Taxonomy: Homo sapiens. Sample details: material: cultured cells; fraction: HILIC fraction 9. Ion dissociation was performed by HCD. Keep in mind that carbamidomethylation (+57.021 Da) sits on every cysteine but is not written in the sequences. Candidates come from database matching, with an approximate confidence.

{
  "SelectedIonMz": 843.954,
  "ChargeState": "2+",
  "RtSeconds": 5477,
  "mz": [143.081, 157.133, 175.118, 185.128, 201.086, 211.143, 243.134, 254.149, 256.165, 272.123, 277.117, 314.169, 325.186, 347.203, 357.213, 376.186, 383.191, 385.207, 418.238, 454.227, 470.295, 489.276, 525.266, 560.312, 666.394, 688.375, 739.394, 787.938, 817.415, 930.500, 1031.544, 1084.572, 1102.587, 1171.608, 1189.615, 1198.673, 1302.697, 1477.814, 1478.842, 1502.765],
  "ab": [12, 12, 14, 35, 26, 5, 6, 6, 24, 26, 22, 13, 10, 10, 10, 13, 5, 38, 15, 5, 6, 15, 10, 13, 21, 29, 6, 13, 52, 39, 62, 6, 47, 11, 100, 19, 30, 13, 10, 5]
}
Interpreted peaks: 143.081 [int AA], 157.133 [a2], 175.118 [y1], 185.128 [b2], 201.086 [int AE], 243.134 [int EL], 256.165 [b3], 272.123 [int AAE], 314.169 [int AEL], 347.203 [y3], 357.213 [a4], 385.207 [b4], 418.238 [y4], 489.276 [y5], 560.312 [y6], 688.375 [y7], 739.394 [b8-H2O], 817.415 [y8], 930.500 [y9], 1031.544 [y10], 1084.572 [y11-H2O], 1102.587 [y11], 1171.608 [y12-H2O], 1189.615 [y12], 1302.697 [y13], 1502.765 [y15]
Proposed peptide: LAAELSATLEQAAATAR
Reliability: confident
Could also be: none
Explained intensity: 81%
Cleavages seen: 14 of 16
Stretches of unproven order: L1-A2, T15-A16